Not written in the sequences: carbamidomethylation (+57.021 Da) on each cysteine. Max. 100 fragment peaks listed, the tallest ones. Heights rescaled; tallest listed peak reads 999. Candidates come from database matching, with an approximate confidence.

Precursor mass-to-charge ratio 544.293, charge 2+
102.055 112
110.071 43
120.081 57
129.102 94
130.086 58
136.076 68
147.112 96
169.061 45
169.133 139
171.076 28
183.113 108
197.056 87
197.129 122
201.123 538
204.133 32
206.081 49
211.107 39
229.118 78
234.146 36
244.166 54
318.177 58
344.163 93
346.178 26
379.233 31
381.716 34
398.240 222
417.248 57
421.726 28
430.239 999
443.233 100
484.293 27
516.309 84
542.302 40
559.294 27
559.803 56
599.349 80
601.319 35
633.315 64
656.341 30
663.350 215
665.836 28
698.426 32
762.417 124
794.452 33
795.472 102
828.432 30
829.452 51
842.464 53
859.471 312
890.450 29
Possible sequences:
1. EVPVM[Oxidation]VVNGK (0.99)
Modifications: oxidation on M5
Calculated monoisotopic mass: 1086.5743 Da
Share of listed intensity explained: 78%
Bond coverage: 8 of 9
Observed mass: 1086.571 Da
Fragment ions:
y1: 147.112
y2: 204.133
y3: 318.177
y4: 417.248
y5: 516.309
y6: 663.350
y7: 762.417
y7++: 381.716
y8: 859.471
y8++: 430.239
b2: 229.118
y1-H2O: 129.102
y1-NH3: 130.086
y6-CH4SO: 599.349
y8-CH4SO: 795.472
y8-CH4SO++: 398.240
y8-NH3++: 421.726
b2-H2O: 211.107
a1: 102.055
a2: 201.123
VP-CO internal: 169.133
VP internal: 197.129
PVM[Oxidation] internal: 344.163
VM[Oxidation]V internal: 346.178
VPVM[Oxidation] internal: 443.233
PVM[Oxidation]VV internal: 542.302
PVM[Oxidation]VVN internal: 656.341

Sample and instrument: Material from Homo sapiens was analysed. Fragmentation by HCD.